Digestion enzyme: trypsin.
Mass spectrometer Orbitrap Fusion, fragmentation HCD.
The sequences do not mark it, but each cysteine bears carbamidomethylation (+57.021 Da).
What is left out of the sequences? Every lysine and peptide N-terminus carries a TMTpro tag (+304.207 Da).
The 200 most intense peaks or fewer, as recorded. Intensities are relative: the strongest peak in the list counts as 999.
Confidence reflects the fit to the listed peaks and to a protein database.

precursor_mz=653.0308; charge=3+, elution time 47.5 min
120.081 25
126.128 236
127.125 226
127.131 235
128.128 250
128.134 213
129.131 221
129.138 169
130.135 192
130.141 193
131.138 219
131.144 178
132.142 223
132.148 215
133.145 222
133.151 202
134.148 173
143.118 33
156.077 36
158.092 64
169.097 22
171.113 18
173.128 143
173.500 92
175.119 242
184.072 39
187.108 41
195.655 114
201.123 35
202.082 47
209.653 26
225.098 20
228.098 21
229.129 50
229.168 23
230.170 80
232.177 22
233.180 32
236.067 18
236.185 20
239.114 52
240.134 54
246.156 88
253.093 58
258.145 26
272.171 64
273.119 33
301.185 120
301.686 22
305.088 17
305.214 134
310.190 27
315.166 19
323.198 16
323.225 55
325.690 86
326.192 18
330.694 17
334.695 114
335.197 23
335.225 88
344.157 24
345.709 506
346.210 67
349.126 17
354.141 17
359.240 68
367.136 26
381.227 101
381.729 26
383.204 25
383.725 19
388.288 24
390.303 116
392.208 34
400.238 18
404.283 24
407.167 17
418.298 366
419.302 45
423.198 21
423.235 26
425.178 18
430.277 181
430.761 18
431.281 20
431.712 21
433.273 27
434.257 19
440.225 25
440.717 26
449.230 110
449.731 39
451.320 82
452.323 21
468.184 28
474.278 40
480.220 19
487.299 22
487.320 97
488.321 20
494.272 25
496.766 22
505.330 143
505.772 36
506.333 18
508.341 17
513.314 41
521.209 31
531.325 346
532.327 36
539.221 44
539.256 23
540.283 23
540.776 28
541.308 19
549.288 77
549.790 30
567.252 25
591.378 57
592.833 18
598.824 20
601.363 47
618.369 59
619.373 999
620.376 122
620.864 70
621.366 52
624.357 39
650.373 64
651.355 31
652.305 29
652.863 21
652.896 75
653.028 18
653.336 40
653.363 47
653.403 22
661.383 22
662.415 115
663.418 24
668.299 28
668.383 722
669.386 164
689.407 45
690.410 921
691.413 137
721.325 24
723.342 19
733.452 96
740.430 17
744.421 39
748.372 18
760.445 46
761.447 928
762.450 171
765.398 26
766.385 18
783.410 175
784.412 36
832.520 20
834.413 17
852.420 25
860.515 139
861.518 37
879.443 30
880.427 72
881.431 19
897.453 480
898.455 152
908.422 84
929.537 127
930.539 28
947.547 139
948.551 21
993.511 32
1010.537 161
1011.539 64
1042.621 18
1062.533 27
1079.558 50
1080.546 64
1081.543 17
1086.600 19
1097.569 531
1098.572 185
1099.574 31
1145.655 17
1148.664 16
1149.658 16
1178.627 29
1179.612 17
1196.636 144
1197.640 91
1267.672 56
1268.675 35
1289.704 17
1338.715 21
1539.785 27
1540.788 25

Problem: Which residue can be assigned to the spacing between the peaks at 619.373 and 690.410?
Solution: The difference is 71.037, which corresponds to alanine (A), residue mass 71.037.

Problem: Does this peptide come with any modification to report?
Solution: No.

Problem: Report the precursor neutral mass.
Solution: With 1.00728 as the proton mass, (m/z − 1.00728) × 3 = 1956.071 Da.

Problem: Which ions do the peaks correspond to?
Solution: 175.119 [y1], 246.156 [y2], 359.240 [y3], 430.277 [y4], 531.325 [y5], 668.383 [y6], 334.695 [y6++], 783.410 [y7], 392.208 [y7++], 897.453 [y8], 449.230 [y8++], 1010.537 [y9], 505.772 [y9++], 1097.569 [y10], 549.288 [y10++], 1196.636 [y11], 598.824 [y11++], 1267.672 [y12], 1338.715 [y13], 1539.785 [y15], 418.298 [b1], 505.330 [b2], 619.373 [b3], 690.410 [b4], 761.447 [b5], 860.515 [b6], 947.547 [b7], 1289.704 [b10], 158.092 [y1-NH3], 229.129 [y2-NH3], 513.314 [y5-H2O], 650.373 [y6-H2O], 651.355 [y6-NH3], 325.690 [y6-H2O++], 765.398 [y7-H2O], 766.385 [y7-NH3], 383.204 [y7-H2O++], 879.443 [y8-H2O], 880.427 [y8-NH3], 440.225 [y8-H2O++], 440.717 [y8-NH3++], 993.511 [y9-NH3], 496.766 [y9-H2O++], 1079.558 [y10-H2O], 1080.546 [y10-NH3], 540.283 [y10-H2O++], 540.776 [y10-NH3++], 1178.627 [y11-H2O], 1179.612 [y11-NH3], 487.320 [b2-H2O], 601.363 [b3-H2O], 744.421 [b5-NH3], 929.537 [b7-H2O], 1042.621 [b8-H2O], 390.303 [a1], 591.378 [a3], 662.415 [a4], 733.452 [a5], 832.520 [a6], 653.028 [p+++], 143.118 [int(AV-CO)], 169.097 [int(VS-H2O)], 171.113 [int(AV)], 173.128 [int(SI-CO)], 184.072 [int(SN-H2O)], 187.108 [int(VS)], 201.123 [int(SI)], 202.082 [int(SN)], 225.098 [int(DH-CO)], 239.114 [int(HT)], 240.134 [int(AVS-H2O)], 253.093 [int(DH)], 258.145 [int(AVS)], 273.119 [int(SNA)], 315.166 [int(SIN)], 344.157 [int(SNAA)], 354.141 [int(DHT)], 367.136 [int(NDH)], 423.235 [int(HTAL)], 425.178 [int(DHTA)], 468.184 [int(NDHT)], 480.220 [int(INDH)], 305.214 [whole tag], 126.128 [reporter ion], 127.125 [reporter ion], 127.131 [reporter ion], 128.128 [reporter ion], 128.134 [reporter ion], 129.131 [reporter ion], 129.138 [reporter ion], 130.135 [reporter ion], 130.141 [reporter ion], 131.138 [reporter ion], 131.144 [reporter ion], 132.142 [reporter ion], 132.148 [reporter ion], 133.145 [reporter ion], 133.151 [reporter ion], 134.148 [reporter ion], 326.192 [y6-H2O++ 13C], 335.197 [y6++ 13C], 419.302 [b1 13C], 431.281 [y4 13C], 449.731 [y8++ 13C], 488.321 [b2-H2O 13C], 506.333 [b2 13C], 532.327 [y5 13C], 549.790 [y10++ 13C], 620.376 [b3 13C], 663.418 [a4 13C], 669.386 [y6 13C], 691.413 [b4 13C], 762.450 [b5 13C], 784.412 [y7 13C], 861.518 [b6 13C], 881.431 [y8-NH3 13C], 898.455 [y8 13C], 930.539 [b7-H2O 13C], 948.551 [b7 13C], 1011.539 [y9 13C], 1081.543 [y10-NH3 13C], 1098.572 [y10 13C], 1099.574 [y10 13C2], 1197.640 [y11 13C], 1268.675 [y12 13C], 1540.788 [y15 13C]

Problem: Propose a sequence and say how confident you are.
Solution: ISNAAVSINDHTALAR
How sure: very high

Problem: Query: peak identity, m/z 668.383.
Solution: The peak at m/z 668.383 is the ion y6, which here means the last 6 residues (HTALAR), charge 1+.

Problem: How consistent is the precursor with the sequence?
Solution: The theoretical m/z is 653.0311, which gives an error of -0.4 ppm.

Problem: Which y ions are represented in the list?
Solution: y1, y2, y3, y4, y5, y6, y7, y8, y9, y10, y11, y12, y13 and y15.